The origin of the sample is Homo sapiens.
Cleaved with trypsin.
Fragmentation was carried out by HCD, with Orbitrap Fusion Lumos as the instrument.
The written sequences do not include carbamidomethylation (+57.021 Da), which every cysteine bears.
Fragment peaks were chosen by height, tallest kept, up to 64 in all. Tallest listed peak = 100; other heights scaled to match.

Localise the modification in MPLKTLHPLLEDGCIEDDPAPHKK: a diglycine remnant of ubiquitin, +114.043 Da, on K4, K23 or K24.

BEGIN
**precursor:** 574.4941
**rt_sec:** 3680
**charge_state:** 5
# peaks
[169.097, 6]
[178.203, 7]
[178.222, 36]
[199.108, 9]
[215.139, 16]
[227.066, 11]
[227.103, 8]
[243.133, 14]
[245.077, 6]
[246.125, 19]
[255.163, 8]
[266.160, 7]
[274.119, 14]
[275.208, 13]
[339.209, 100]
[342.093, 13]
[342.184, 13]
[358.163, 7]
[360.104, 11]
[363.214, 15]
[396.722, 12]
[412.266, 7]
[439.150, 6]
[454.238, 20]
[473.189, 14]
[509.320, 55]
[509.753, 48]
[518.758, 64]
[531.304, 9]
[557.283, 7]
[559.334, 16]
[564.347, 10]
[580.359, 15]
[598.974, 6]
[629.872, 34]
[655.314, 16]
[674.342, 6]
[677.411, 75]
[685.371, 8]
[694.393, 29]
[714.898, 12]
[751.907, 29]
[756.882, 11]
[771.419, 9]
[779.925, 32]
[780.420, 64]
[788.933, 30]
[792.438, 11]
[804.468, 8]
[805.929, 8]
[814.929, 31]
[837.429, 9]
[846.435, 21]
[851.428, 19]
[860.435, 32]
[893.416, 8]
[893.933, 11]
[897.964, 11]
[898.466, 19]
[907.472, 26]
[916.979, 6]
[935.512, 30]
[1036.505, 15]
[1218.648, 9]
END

Site assignment: K4 (MPLK[GG]TLHPLLEDGCIEDDPAPHKK). y6^2 at 339.209, y6 at 677.411 and b13^2 at 780.420 will fit K4 but will not fit K23. It is K4, and not K24, that fits y6^2 at 339.209, y6 at 677.411 and b13^2 at 780.420.

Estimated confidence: 98%
Peaks accounted for:
m/z 275.208: y2
m/z 412.266: y3
m/z 509.320: y4
m/z 255.163: y4^2
m/z 580.359: y5
m/z 677.411: y6
m/z 339.209: y6^2
m/z 792.438: y7
m/z 396.722: y7^2
m/z 907.472: y8
m/z 454.238: y8^2
m/z 1036.505: y9
m/z 518.758: y9^2
m/z 655.314: y11^2
m/z 342.184: b3
m/z 685.371: b5
m/z 935.512: b7
m/z 629.872: b10^2
m/z 694.393: b11^2
m/z 751.907: b12^2
m/z 780.420: b13^2
m/z 860.435: b14^2
m/z 916.979: b15^2
m/z 509.753: y9-H2O^2
m/z 771.419: b13-H2O^2
m/z 851.428: b14-H2O^2
m/z 169.097: int. PA
m/z 215.139: int. TL
m/z 227.066: int. ED-H2O
m/z 243.133: int. LE
m/z 245.077: int. ED
m/z 266.160: int. HK
m/z 342.093: int. EDD-H2O
m/z 358.163: int. LED
m/z 360.104: int. EDD
m/z 363.214: int. PHK
m/z 473.189: int. IEDD
m/z 531.304: int. PAPHK
m/z 804.468: int. PLK[GG]TLH